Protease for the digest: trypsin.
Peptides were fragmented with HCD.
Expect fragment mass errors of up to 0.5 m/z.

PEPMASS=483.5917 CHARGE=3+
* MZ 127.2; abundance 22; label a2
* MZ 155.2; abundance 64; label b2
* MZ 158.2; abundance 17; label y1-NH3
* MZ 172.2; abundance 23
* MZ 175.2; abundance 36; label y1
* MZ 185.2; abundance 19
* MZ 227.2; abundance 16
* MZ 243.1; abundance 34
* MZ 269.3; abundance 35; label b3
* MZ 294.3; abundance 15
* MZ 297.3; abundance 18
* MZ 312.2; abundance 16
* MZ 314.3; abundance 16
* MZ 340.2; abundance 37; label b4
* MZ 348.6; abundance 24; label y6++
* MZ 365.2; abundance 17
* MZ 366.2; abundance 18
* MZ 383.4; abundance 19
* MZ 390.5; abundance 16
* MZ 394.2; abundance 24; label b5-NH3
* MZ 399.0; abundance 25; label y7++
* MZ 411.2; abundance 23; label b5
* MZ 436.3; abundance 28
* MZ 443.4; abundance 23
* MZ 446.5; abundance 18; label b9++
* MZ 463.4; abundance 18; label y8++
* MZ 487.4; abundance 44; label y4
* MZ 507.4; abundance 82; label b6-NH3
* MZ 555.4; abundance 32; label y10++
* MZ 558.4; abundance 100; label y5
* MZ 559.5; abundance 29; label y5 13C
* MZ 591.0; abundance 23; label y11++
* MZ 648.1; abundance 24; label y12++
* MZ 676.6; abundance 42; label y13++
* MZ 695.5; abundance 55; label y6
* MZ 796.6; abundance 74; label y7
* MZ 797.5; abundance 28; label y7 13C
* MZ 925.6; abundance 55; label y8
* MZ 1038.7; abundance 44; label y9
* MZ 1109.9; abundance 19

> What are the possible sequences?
{"PGNAALETHAQALR": 0.99}

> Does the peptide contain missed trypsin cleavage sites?
Count: 0.

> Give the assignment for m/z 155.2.
m/z 155.2 corresponds to b2, i.e. the first 2 residues (PG), charge 1+.

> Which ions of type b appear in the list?
b2, b3, b4, b5 and b9.